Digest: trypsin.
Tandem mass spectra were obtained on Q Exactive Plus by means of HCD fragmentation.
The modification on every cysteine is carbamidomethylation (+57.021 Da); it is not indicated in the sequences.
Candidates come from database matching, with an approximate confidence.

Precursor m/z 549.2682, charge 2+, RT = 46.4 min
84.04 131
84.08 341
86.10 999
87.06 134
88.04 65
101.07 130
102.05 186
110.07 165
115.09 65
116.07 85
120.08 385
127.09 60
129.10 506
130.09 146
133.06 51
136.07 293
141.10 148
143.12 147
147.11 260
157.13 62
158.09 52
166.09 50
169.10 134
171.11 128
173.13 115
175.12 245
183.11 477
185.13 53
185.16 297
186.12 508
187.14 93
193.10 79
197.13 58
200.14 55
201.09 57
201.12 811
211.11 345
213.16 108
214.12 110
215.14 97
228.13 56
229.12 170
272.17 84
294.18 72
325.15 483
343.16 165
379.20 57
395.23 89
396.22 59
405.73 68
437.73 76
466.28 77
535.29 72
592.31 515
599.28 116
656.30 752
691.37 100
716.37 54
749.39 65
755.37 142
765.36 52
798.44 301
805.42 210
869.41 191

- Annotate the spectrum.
  147.11	y1
294.18	y2
395.23	y3
599.28	y5
656.30	y6
755.37	y7
869.41	y8
229.12	b2
343.16	b3
129.10	y1-H2O
130.09	y1-NH3
592.31	y6-CH4SO
691.37	y7-CH4SO
805.42	y8-CH4SO
211.11	b2-H2O
325.15	b3-H2O
102.05	a1
201.12	a2
214.12	VGG internal
84.04	immonium E-H2O
84.08	immonium K-NH3
87.06	immonium N
120.08	immonium F

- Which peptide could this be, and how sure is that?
  EVNVGGM[Oxidation]TFK (secure, 99%)

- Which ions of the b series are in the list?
  b2 and b3.

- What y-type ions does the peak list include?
  y1, y2, y3, y5, y6, y7 and y8.

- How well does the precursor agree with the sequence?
  Error in ppm: -0.4 (calculated m/z 549.2684).

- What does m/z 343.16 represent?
  What appears at m/z 343.16 is b3, namely the first 3 residues (EVN), charge 1+.